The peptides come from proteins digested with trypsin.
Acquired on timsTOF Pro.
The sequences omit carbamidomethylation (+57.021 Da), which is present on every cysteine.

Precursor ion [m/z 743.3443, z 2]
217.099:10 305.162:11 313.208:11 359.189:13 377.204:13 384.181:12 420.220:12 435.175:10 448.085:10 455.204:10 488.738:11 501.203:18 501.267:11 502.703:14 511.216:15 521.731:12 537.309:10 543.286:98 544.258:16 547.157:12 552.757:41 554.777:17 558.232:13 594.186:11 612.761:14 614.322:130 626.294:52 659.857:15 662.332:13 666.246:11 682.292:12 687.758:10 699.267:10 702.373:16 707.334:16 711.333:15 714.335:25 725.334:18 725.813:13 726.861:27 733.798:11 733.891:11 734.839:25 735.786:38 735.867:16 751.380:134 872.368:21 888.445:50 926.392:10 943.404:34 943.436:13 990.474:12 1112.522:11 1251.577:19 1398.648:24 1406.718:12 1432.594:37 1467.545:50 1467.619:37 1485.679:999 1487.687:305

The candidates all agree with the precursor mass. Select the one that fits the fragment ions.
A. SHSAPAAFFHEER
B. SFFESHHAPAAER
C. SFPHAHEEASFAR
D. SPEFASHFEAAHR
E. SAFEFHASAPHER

B
The number of matched b and y ions is 1 for A, 11 for B, 3 for C, 1 for D and 1 for E.

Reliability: almost certain, 99%
Explained peaks:
217.099 b2-H2O
501.203 int(FESH)
511.216 b4
543.286 y5
552.757 y10^2
614.322 y6
626.294 y11^2
751.380 y7
872.368 b7
888.445 y8
943.404 b8
1251.577 y11
1398.648 y12
1485.679 prec